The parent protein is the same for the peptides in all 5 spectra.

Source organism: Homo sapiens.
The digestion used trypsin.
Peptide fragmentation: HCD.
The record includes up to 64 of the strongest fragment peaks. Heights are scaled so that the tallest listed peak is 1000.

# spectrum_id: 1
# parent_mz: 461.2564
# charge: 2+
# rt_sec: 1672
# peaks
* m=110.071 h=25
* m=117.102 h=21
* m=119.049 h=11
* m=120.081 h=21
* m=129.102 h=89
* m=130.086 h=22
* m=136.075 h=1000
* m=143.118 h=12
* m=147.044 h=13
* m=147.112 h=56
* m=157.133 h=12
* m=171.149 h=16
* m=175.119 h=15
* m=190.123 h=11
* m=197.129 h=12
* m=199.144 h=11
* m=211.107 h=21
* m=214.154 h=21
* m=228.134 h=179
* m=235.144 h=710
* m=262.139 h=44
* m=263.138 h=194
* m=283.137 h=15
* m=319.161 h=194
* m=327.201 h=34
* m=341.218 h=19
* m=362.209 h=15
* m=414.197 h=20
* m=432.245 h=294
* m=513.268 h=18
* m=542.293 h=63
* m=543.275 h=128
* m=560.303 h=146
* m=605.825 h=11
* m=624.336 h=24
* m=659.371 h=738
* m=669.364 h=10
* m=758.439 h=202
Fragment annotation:
ion	m/z
y1 +K	147.112
y2 +D	262.139
y3 +G	319.161
y4 +I	432.245
y5 +Q	560.303
y6 +V	659.371
y7 +V	758.439
b2 +YV	263.138
b3 +V	362.209
y1-18	129.102
y1-17	130.086
y5-18	542.293
y5-17	543.275
a2	235.144
int. VV-28	171.149
int. VV	199.144
int. VQ	228.134
int. VVQ	327.201
int. VQI	341.218
int. QIGD	414.197
Y immonium	136.075
Potential peptides:
1. YVVQIGDK	secure, 99%

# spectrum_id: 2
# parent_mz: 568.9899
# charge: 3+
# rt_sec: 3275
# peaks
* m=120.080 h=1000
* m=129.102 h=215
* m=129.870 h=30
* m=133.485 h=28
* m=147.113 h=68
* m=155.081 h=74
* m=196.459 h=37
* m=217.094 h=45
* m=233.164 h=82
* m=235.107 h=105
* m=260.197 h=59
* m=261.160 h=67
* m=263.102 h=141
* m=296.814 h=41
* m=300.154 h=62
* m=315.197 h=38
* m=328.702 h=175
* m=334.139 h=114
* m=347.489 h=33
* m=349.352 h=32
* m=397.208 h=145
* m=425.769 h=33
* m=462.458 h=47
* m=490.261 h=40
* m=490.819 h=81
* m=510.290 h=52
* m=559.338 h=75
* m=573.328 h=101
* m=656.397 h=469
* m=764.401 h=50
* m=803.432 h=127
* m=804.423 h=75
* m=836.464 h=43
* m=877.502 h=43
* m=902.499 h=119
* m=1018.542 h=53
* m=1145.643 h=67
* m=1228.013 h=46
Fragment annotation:
ion	m/z
y1 +K	147.113
y2 +L	260.197
y5 +GIE	559.338
y6 +P	656.397
y6^2+	328.702
y10	1145.643
y10^2+	573.328
b2 +FD	263.102
b3 +A	334.139
b7	803.432
b8 +V	902.499
y1-18	129.102
a2	235.107
int. PG	155.081
int. DAL	300.154
int. PGIE	397.208
int. KDVF	490.261
int. PGIEL	510.290
F immonium	120.080
Potential peptides:
1. FDALIKDVFPGIELK	secure, 99%

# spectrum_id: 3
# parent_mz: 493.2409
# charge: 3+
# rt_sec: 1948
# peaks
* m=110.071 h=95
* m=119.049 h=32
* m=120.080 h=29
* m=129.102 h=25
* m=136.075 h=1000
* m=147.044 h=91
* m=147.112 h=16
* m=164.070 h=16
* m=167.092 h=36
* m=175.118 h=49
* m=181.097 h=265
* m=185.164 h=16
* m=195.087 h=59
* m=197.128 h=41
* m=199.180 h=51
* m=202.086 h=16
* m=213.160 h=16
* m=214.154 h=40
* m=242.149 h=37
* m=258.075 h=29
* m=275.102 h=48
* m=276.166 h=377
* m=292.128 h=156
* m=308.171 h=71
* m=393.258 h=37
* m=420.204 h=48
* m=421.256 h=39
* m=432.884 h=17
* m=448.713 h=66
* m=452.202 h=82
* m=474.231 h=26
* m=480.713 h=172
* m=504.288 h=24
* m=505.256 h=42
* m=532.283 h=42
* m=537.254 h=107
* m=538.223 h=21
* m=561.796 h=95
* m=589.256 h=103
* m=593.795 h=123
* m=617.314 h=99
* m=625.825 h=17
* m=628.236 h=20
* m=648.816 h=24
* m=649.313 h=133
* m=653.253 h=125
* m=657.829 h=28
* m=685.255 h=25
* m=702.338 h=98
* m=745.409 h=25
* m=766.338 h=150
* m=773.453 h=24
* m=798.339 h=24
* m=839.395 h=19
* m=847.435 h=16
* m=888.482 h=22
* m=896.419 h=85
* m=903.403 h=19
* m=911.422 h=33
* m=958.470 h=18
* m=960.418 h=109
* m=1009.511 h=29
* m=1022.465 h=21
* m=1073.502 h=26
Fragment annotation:
ion	m/z
y1 +R	175.118
y2 +T	276.166
y4 +M[Oxidation]D	538.223
y5 +D	653.253
y6 +I	766.338
y7 +H	903.403
y7^2+	452.202
y8 +G	960.418
y8^2+	480.713
y9 +L	1073.502
y9^2+	537.254
y10^2+ +L	593.795
y11^2+ +Q	657.829
b2 +YQ	292.128
y4-64	474.231
y5-64	589.256
y6-64	702.338
y7-64	839.395
y7-64^2+	420.204
y8-64	896.419
y8-64^2+	448.713
y9-64^2+	505.256
y10-64^2+	561.796
y11-64^2+	625.825
y11-18^2+	648.816
y11-17^2+	649.313
b2-17	275.102
int. GH-28	167.092
int. GH	195.087
int. QL-28	214.154
int. QL	242.149
int. LGH	308.171
int. LLGH	421.256
H immonium	110.071
Y immonium	136.075
Potential peptides:
1. YQLLGHIDM[Oxidation]DTR	secure, 99%

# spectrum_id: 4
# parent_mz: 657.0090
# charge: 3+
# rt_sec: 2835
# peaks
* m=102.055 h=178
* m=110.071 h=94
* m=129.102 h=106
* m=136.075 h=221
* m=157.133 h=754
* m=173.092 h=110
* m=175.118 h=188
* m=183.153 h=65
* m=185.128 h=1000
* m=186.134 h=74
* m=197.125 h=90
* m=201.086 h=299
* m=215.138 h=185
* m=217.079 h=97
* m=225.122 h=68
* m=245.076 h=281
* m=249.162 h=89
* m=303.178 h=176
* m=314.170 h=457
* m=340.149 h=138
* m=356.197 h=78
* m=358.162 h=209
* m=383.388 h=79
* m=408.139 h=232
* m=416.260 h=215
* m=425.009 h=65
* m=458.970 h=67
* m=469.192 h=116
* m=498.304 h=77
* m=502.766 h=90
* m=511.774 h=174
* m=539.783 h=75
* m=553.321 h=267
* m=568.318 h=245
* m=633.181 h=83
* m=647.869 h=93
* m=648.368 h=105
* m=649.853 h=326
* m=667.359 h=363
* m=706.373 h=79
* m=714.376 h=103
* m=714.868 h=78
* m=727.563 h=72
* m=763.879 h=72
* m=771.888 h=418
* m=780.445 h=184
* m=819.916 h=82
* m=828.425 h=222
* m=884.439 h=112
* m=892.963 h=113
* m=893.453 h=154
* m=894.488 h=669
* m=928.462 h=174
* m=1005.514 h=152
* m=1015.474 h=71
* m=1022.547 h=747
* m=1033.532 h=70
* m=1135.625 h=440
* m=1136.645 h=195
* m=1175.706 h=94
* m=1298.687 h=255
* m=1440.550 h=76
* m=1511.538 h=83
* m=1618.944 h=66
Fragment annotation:
ion	m/z
y1 +R	175.118
y2 +Q	303.178
y3 +I	416.260
y4 +H	553.321
y5 +N	667.359
y6 +L	780.445
y7 +N	894.488
y8 +Q	1022.547
y8^2+	511.774
y9 +L	1135.625
y9^2+	568.318
y10 +Y	1298.687
y10^2+	649.853
y11^2+ +E	714.376
y12^2+ +D	771.888
y13^2+ +L	828.425
y14^2+ +E	892.963
y15^2+ +A	928.462
b2 +LA	185.128
b3 +E	314.170
y8-17	1005.514
y13-17^2+	819.916
y14-17^2+	884.439
a2	157.133
int. AE-28	173.092
int. AE	201.086
int. DE	245.076
int. ELD-18	340.149
int. ELD	358.162
int. DEY	408.139
E immonium	102.055
H immonium	110.071
Y immonium	136.075
Potential peptides:
1. LAELDEYLQNLNHIQR	secure, 99%

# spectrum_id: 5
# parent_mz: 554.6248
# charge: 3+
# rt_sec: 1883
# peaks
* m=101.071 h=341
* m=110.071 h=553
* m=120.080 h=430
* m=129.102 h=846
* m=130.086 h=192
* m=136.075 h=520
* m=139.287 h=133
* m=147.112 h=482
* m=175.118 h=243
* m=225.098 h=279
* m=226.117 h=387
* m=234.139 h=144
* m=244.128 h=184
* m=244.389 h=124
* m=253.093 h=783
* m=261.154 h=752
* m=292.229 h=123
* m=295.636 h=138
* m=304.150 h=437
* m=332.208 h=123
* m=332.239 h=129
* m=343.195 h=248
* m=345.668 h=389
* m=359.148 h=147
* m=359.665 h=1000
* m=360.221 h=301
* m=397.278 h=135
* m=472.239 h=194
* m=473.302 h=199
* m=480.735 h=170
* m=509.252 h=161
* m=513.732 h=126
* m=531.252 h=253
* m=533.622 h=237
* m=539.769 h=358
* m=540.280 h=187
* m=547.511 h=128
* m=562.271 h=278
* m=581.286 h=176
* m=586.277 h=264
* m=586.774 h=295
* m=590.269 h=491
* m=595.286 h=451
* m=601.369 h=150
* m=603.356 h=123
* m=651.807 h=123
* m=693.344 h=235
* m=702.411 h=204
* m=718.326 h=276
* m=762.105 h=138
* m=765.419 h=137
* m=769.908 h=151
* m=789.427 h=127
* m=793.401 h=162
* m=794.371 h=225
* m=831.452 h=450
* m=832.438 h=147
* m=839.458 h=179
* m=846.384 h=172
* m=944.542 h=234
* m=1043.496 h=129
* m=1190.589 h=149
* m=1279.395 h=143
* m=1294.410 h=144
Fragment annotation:
ion	m/z
y1 +K	147.112
y2 +N	261.154
y3 +V	360.221
y4 +L	473.302
y5 +Q	601.369
y6 +T	702.411
y7 +E	831.452
y8 +I	944.542
b2 +DH	253.093
b5 +SLH	590.269
b5^2+	295.636
b6 +Q	718.326
b6^2+	359.665
b8^2+ +IE	480.735
b9^2+ +T	531.252
b10^2+ +Q	595.286
y1-18	129.102
y1-17	130.086
y2-17	244.128
y3-17	343.195
b9-18	1043.496
b10-18^2+	586.277
b10-17^2+	586.774
a2	225.098
a5	562.271
int. QIET	472.239
Q immonium	101.071
H immonium	110.071
Potential peptides:
1. DHSLHQIETQLVNK	secure, 99%

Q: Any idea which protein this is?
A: Cytoplasmic dynein 2 heavy chain 1 (DYNC2H1, Q8NCM8).